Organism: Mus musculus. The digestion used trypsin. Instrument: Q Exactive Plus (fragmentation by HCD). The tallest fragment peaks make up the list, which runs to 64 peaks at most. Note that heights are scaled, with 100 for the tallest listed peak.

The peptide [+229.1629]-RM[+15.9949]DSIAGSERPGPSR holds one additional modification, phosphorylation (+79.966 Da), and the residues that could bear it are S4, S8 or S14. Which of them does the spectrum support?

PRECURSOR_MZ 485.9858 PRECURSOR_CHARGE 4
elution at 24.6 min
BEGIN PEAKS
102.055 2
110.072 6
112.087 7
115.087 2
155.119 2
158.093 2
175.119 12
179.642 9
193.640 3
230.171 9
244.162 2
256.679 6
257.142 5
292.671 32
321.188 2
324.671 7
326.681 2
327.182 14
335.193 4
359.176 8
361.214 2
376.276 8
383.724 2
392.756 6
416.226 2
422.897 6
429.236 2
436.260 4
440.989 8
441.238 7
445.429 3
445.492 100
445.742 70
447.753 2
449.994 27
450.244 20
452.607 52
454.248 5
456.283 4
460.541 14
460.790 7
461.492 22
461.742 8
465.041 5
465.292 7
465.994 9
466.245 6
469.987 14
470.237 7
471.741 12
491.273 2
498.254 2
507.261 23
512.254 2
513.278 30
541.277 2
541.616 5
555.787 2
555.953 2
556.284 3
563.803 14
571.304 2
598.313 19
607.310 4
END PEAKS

Agreement with y9++ at 471.741, y10++ at 507.261 and y11++ at 563.803 is found for S4 but not for S8. For y10++ at 507.261, y5+ at 513.278 and y11++ at 563.803, S4 gives a match and placement on S14 gives none. Site assignment: S4 ([+229.1629]-RM[+15.9949]DS[+79.9663]IAGSERPGPSR).

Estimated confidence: high
What each peak is:
102.055  immonium E
112.087  immonium R-NH3
158.093  y1-NH3+
175.119  y1+
193.640  b1++
230.171  tag ion
257.142  y5++
324.671  b3++
326.681  y6-NH3++
335.193  y6++
416.226  y4+
461.492  precursor-H3PO4++++
461.742  precursor-H3PO4++++ isotope
469.987  precursor-CH4SO++++
470.237  SERP internal
471.741  y9++
498.254  y10-H2O++
507.261  y10++
513.278  y5+
563.803  y11++
598.313  y12-H3PO4++